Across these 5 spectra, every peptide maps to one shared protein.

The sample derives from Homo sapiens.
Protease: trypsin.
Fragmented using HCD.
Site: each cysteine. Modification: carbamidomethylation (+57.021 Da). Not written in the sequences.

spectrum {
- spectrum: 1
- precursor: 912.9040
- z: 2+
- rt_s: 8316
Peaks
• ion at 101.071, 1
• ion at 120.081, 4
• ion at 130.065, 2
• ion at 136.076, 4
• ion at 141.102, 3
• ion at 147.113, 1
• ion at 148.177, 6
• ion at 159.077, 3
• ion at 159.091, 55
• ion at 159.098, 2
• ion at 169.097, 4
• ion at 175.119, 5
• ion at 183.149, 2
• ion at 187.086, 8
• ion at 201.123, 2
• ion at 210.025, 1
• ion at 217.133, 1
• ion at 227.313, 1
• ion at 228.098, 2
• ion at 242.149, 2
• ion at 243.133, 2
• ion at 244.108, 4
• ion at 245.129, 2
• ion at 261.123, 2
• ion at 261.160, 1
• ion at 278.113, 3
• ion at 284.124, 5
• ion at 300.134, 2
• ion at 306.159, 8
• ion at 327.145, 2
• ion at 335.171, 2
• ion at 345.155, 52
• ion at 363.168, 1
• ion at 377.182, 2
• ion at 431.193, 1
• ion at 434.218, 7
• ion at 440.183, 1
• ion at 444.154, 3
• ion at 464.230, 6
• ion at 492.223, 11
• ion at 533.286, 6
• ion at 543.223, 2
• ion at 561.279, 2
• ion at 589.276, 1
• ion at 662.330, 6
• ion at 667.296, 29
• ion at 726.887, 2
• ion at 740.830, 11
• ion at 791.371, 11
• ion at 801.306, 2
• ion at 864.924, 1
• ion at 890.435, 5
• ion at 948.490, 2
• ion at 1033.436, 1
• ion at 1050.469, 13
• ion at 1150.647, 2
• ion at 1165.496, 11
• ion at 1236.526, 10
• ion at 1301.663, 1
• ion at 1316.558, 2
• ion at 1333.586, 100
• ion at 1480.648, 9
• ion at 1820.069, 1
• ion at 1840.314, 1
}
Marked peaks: y1 at 175.12; y2 at 306.16; y3 at 434.22; y4 at 533.29; y5 at 662.33; y6 at 791.37; y7 at 890.44; y8 at 1050.47; y9 at 1165.50; y10 at 1236.53; y11 at 1333.59; y11(2+) at 667.30; y12 at 1480.65; y12(2+) at 740.83; b2 at 159.08; b3 at 345.16; b4 at 492.22; b5 at 589.28; y8-NH3 at 1033.44; y11-NH3 at 1316.56; b3-H2O at 327.15; a4 at 464.23; a5 at 561.28; int. PA-CO at 141.10; int. PA at 169.10; int. FP-CO at 217.13; int. GW at 244.11; int. FP at 245.13; int. PAD at 284.12; int. FPAD at 431.19; int. PADC at 444.15; int. PADCV at 543.22; immonium Q at 101.07; immonium F at 120.08; immonium W at 159.09
Assignment: TGWFPADCVEEVQMR, 99%

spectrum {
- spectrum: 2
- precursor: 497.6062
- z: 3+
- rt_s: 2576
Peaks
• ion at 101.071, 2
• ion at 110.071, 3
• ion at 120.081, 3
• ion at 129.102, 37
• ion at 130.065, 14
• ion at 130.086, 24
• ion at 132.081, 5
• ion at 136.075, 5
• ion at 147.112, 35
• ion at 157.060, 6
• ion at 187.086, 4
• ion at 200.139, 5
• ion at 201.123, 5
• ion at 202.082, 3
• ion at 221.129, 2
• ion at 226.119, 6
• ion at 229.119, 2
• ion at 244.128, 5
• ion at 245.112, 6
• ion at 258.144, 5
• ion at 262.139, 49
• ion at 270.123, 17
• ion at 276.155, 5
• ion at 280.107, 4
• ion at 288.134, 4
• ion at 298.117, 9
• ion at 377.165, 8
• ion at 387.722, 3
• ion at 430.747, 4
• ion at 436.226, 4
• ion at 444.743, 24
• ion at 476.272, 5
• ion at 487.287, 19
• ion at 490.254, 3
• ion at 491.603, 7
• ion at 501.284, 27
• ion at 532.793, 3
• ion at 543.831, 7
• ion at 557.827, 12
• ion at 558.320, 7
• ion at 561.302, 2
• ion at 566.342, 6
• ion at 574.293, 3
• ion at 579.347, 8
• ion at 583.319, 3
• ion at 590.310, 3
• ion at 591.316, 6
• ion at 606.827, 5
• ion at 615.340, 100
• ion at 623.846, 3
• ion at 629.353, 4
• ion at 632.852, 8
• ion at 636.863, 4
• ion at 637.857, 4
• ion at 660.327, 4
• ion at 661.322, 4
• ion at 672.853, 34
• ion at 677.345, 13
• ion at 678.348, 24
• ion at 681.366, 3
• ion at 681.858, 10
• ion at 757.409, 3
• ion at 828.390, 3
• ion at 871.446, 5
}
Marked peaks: y1 at 147.11; y2 at 262.14; y3 at 377.17; y4 at 490.25; b6(2+) at 387.72; b7(2+) at 444.74; b8(2+) at 501.28; b9(2+) at 557.83; b10(2+) at 615.34; b11(2+) at 672.85; y1-H2O at 129.10; y1-NH3 at 130.09; y2-H2O at 244.13; y2-NH3 at 245.11; b5-NH3 at 629.35; b6-NH3 at 757.41; b7-NH3 at 871.45; b7-NH3(2+) at 436.23; b10-NH3(2+) at 606.83; p-H2O(3+) at 491.60; int. ID-CO at 201.12; int. ID at 229.12; immonium Q at 101.07; immonium Y at 136.08
Assignment: RRVYAQNLIDDK, 99%

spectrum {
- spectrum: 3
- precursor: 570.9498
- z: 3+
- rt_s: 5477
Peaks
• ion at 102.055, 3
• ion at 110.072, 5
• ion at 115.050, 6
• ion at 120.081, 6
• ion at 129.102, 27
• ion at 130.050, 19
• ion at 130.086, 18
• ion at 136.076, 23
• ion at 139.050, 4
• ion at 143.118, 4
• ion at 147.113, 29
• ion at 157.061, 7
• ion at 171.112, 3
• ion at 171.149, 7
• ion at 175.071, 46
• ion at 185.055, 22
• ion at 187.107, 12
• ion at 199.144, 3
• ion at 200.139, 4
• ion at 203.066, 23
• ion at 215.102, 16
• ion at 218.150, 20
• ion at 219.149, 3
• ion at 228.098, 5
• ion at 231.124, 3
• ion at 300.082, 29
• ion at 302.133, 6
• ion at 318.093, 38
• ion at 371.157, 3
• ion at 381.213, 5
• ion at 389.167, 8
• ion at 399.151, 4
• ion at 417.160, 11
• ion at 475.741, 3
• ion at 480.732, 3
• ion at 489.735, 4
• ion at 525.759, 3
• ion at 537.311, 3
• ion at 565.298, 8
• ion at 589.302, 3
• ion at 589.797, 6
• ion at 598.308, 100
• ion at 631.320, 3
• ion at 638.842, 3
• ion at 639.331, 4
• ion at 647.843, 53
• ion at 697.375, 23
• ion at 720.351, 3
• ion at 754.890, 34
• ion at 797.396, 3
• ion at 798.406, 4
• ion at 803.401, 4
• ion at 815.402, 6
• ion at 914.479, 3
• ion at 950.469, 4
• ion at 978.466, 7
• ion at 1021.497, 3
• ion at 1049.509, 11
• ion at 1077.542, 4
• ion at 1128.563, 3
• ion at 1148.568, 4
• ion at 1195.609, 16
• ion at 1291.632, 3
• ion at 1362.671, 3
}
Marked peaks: y1 at 147.11; y2 at 218.15; y3 at 381.21; y5 at 565.30; y10 at 1195.61; y10(2+) at 598.31; y11(2+) at 647.84; y12(2+) at 697.38; y13(2+) at 754.89; y14(2+) at 798.41; b2 at 203.07; b3 at 318.09; b4 at 417.16; y1-H2O at 129.10; y1-NH3 at 130.09; y2-H2O at 200.14; y10-H2O(2+) at 589.30; y10-NH3(2+) at 589.80; y11-H2O(2+) at 638.84; y11-NH3(2+) at 639.33; b2-H2O at 185.06; b3-H2O at 300.08; b4-H2O at 399.15; a2 at 175.07; a4 at 389.17; int. VV-CO at 171.15; int. DV-CO at 187.11; int. VV at 199.14; int. DV at 215.10; int. SDV at 302.13; int. PFRET at 631.32; immonium E at 102.06; immonium F at 120.08; immonium Y at 136.08
Assignment: DSDVVPFRETPSYAK, 99%

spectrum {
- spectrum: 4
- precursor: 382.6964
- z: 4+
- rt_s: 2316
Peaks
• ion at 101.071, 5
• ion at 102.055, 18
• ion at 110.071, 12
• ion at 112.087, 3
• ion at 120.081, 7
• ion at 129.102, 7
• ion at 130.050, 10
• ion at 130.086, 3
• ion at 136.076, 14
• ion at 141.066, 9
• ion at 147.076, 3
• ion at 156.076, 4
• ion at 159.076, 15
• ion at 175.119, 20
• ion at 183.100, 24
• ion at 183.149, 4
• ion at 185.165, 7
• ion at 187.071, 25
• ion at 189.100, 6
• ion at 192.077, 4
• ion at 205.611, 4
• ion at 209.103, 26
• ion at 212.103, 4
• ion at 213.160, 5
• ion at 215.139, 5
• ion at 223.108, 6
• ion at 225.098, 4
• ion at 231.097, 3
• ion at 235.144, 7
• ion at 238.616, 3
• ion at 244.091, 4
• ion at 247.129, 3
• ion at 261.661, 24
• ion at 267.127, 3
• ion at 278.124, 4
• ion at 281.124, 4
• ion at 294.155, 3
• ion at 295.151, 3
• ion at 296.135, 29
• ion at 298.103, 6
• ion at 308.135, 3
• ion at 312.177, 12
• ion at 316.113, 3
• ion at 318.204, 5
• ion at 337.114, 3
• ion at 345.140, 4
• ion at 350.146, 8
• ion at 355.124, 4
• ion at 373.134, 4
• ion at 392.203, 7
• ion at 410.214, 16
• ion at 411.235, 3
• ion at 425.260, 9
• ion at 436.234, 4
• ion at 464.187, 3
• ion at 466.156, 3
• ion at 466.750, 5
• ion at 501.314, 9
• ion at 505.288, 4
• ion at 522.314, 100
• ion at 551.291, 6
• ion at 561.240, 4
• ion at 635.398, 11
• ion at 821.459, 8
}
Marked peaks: y1 at 175.12; y2 at 312.18; y3 at 425.26; y4 at 522.31; y4(2+) at 261.66; y5 at 635.40; y5(2+) at 318.20; y7 at 821.46; y7(2+) at 411.24; b2 at 209.10; b3 at 296.14; y2-NH3 at 295.15; y4-NH3 at 505.29; y8-H2O(2+) at 466.75; b3-H2O at 278.12; b6-NH3 at 561.24; b6-NH3(2+) at 281.12; int. GE-CO at 159.08; int. GE at 187.07; int. HS at 225.10; int. GEG at 244.09; int. EGE-H2O at 298.10; int. EGE at 316.11; int. GEGE at 373.13; immonium Q at 101.07; immonium E at 102.06; immonium H at 110.07; immonium R-NH3 at 112.09
Assignment: AHSPQGEGEIPLHR, 99%

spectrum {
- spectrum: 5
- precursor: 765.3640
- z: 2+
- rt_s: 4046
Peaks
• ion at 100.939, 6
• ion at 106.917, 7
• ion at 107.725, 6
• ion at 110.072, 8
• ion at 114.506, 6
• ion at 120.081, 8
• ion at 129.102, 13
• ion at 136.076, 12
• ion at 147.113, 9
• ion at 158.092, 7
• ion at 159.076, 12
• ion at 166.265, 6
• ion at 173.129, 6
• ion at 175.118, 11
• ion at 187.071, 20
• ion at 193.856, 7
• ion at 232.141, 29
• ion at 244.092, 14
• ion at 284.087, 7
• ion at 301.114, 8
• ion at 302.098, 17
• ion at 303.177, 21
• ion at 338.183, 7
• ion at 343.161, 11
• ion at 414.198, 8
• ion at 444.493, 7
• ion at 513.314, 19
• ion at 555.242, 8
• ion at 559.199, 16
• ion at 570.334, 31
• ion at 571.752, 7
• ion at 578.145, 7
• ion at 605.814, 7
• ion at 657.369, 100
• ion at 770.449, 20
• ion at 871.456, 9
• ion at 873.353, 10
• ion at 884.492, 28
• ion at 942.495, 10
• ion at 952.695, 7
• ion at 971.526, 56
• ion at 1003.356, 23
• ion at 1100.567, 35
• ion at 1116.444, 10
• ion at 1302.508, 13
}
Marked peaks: y1 at 175.12; y2 at 232.14; y3 at 303.18; y5 at 513.31; y6 at 570.33; y7 at 657.37; y8 at 770.45; y9 at 884.49; y10 at 971.53; y11 at 1100.57; b2 at 187.07; b3 at 302.10; b5 at 559.20; b8 at 873.35; y1-NH3 at 158.09; y12-H2O(2+) at 605.81; b3-H2O at 284.09; a2 at 159.08; int. DQ at 244.09
Assignment: DADQESNISGPLAGR, 99%

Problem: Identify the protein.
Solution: SH3 and multiple ankyrin repeat domains protein 3 (SHANK3, Q9BYB0).